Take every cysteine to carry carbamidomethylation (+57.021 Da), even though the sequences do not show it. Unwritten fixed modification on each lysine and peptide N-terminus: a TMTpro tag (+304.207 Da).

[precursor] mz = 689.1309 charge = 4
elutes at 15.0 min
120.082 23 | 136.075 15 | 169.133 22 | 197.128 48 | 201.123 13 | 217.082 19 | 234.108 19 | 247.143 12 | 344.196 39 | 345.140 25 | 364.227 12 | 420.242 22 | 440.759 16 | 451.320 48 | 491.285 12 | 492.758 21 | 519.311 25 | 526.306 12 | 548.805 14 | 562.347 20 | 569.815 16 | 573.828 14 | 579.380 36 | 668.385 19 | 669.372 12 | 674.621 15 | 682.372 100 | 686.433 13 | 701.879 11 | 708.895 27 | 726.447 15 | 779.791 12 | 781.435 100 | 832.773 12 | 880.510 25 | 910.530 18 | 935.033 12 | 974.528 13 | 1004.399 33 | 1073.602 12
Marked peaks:
781.435 → b4
682.372 → b3
451.320 → y1
197.128 → PV internal
344.196 → PVF internal
579.380 → y2
708.895 → y9++
345.140 → TDQ internal
880.510 → b5
519.311 → b2
120.082 → imm. F
420.242 → b1
169.133 → PV-CO internal
562.347 → y2-NH3
217.082 → TD internal
910.530 → y5-CH4SO
136.075 → imm. Y
726.447 → y3
974.528 → y5
201.123 → VT internal
247.143 → VF internal
1073.602 → y6
First choice: DVYVVTDQIPVFVTM[+15.9949]FQK, secure
Elemental formula: C116[13C]14H203N23[15N]4O35S
Theoretical neutral mass: 2752.5007 Da
Backbone bonds with an ion: 11 of 17
Protein match: Transmembrane glycoprotein NMB (GPNMB, Q14956)
Observed mass: 2752.494 Da
Order not shown by the fragments: T6-I9, P10-F12, T14-M15

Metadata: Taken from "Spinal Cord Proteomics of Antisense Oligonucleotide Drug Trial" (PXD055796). Sampled organism(s): Homo sapiens. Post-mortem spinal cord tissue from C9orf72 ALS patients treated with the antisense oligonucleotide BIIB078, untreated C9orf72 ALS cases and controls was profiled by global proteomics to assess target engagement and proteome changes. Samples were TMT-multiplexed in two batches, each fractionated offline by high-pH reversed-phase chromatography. The sample: run type: fraction series; material: spinal cord tissue; extract: high-pH reversed-phase peptide fraction; fraction: 28. Protease for the digest: trypsin. Note that the data were acquired on Orbitrap Astral with HCD fragmentation.